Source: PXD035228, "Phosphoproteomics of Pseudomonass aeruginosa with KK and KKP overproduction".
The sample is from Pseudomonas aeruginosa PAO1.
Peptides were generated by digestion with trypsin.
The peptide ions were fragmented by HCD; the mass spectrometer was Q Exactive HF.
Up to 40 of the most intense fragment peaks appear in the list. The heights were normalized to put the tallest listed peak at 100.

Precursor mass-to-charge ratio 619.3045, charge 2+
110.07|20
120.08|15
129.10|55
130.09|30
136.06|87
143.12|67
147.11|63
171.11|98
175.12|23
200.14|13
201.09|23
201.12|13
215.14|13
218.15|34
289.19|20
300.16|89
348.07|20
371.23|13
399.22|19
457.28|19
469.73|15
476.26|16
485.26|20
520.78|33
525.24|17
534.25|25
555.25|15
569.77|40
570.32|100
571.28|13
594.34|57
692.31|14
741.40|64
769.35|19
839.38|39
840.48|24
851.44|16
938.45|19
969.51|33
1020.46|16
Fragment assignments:
147.11 → y1
218.15 → y2
289.19 → y3
555.25 → y5
692.31 → y6
839.38 → y7
938.45 → y8
469.73 → y8++
534.25 → y9++
569.77 → y10++
171.11 → b2
300.16 → b3
399.22 → b4
1020.46 → b9
129.10 → y1-H2O
130.09 → y1-NH3
200.14 → y2-H2O
201.12 → y2-NH3
371.23 → y4-NH3
457.28 → y5-H3PO4
594.34 → y6-H3PO4
741.40 → y7-H3PO4
840.48 → y8-H3PO4
969.51 → y9-H3PO4
485.26 → y9-H3PO4++
525.24 → y9-H2O++
520.78 → y10-H3PO4++
851.44 → b8-H3PO4
143.12 → a2
570.32 → parent-H3PO4++
201.09 → internal AE
110.07 → H immonium
120.08 → F immonium
Top candidate: VAEVFHS[+79.9663]VAAK (prob. 0.99)
PTMs: phosphorylation on S7; Molecular formula: C53H85N14O18P; Monoisotopic mass: 1236.5904 Da; Cleavages seen: 9 of 10; Measured neutral mass: 1236.594 Da; Stretches of unproven order: S7-V8